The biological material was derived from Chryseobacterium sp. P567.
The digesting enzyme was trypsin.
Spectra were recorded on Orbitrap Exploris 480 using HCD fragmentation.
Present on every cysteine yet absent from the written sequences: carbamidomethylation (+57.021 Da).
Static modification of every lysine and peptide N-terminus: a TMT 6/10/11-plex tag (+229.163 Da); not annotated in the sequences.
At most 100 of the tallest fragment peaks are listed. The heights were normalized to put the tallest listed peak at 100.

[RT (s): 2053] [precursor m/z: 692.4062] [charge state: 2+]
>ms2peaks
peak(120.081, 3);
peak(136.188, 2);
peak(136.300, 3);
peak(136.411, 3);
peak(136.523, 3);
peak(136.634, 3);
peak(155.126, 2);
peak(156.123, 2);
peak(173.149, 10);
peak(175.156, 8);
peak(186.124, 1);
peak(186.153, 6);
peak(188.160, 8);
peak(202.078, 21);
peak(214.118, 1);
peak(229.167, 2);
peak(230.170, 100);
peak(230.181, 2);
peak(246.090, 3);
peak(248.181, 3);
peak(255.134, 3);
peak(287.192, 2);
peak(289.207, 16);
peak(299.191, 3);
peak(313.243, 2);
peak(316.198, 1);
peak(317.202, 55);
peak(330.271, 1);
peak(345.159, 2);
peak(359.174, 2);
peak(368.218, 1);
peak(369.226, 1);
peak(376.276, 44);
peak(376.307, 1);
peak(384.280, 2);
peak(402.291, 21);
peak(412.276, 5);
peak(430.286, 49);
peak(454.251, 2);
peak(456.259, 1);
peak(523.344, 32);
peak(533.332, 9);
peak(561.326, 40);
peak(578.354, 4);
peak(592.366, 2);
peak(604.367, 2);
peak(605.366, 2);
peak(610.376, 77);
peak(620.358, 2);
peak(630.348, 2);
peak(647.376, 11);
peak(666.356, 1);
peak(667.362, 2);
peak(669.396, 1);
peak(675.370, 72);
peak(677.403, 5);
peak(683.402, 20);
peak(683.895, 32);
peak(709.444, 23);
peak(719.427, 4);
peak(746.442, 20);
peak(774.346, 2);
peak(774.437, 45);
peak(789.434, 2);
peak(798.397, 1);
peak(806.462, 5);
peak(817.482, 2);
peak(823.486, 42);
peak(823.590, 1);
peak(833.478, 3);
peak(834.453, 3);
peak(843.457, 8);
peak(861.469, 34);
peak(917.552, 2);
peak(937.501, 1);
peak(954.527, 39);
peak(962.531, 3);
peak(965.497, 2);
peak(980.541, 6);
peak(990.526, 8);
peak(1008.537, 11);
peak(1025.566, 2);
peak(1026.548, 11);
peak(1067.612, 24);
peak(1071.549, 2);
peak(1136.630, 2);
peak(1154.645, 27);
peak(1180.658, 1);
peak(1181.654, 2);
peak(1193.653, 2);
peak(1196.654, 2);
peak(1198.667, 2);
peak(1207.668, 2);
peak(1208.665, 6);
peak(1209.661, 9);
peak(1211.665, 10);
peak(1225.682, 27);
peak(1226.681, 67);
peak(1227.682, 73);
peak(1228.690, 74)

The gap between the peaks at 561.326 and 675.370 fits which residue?
With a residue mass of 114.043, asparagine (N) matches the gap of 114.044.

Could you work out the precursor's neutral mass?
M = (m/z − 1.00728) × 2 = 1382.798 Da.

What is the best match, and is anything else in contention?
SLMNVSFK (prob. 99%)

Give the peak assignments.
- 376.28: y1
- 523.34: y2
- 610.38: y3
- 709.44: y4
- 823.49: y5
- 954.53: y6
- 1067.61: y7
- 317.20: b1
- 430.29: b2
- 561.33: b3
- 675.37: b4
- 774.44: b5
- 861.47: b6
- 1008.54: b7
- 592.37: y3-H2O
- 806.46: y5-NH3
- 937.50: y6-NH3
- 412.28: b2-H2O
- 843.46: b6-H2O
- 990.53: b7-H2O
- 289.21: a1
- 402.29: a2
- 533.33: a3
- 647.38: a4
- 746.44: a5
- 833.48: a6
- 980.54: a7
- 683.40: parent-H2O²⁺
- 683.90: parent-NH3²⁺
- 186.12: internal NV-CO
- 214.12: internal NV
- 246.09: internal MN
- 345.16: internal MNV
- 359.17: internal LMN
- 120.08: immonium F
- 230.17: whole tag

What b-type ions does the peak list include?
b1, b2, b3, b4, b5, b6 and b7.

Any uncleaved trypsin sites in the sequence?
No site was missed.